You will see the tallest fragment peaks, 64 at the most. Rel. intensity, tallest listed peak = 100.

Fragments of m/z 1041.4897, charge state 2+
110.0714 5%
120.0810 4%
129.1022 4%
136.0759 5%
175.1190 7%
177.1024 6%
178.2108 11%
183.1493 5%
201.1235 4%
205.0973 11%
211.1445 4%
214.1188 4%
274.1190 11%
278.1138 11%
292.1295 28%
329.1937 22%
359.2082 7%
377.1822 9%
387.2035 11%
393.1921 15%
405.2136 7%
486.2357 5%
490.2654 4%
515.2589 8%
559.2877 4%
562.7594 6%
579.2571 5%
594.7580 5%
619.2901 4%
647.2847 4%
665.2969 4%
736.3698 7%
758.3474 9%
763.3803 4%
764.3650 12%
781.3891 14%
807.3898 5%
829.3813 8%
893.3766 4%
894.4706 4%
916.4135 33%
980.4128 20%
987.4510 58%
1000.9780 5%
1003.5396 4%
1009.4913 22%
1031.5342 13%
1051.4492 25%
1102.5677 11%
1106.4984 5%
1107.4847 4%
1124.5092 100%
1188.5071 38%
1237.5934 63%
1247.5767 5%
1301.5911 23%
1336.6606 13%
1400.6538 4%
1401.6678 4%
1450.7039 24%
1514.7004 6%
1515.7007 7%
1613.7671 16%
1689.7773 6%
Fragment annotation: y1 at 175.1190, y3 at 393.1921, y5 at 579.2571, y8 at 893.3766, y9 at 980.4128, y10 at 1051.4492, y11 at 1188.5071, y11++ at 594.7580, y12 at 1301.5911, y13 at 1400.6538, y14 at 1514.7004, b2 at 205.0973, b3 at 292.1295, b4 at 405.2136, b7 at 781.3891, b8 at 894.4706, b9 at 1031.5342, b10 at 1102.5677, b16 at 1689.7773, y3-CH4SO at 329.1937, y5-CH4SO at 515.2589, y7-CH4SO at 758.3474, y8-CH4SO at 829.3813, y9-CH4SO at 916.4135, y10-CH4SO at 987.4510, y11-CH4SO at 1124.5092, y11-CH4SO++ at 562.7594, y12-CH4SO at 1237.5934, y13-CH4SO at 1336.6606, y14-CH4SO at 1450.7039, y15-CH4SO at 1613.7671, b3-H2O at 274.1190, b4-H2O at 387.2035, b6-NH3 at 665.2969, b7-H2O at 763.3803, b7-NH3 at 764.3650, a2 at 177.1024, a9 at 1003.5396, parent-CH4SO++ at 1009.4913, internal YNV at 377.1822, internal IYNV at 490.2654, immonium H at 110.0714, immonium F at 120.0810, immonium Y at 136.0759, y13 M+1 at 1401.6678, y14 M+1 at 1515.7007
Peptide matches:
1. GFSIYNVIHASANEADAM(+15.99)R - high, 99%
Mods: oxidation on M18
Chemical formula: C89H136N26O30S
Theoretical neutral mass: 2080.9636 Da
Share of listed intensity explained: 88%
Neutral mass: 2080.965 Da

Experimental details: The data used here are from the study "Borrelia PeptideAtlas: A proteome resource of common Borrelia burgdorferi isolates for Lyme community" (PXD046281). The analysed material came from Borreliella burgdorferi. Experimental condition: run type: fraction series; strain: B31-5A4; extract: total proteome, high pH reversed-phase fractionation; fraction: fraction 7.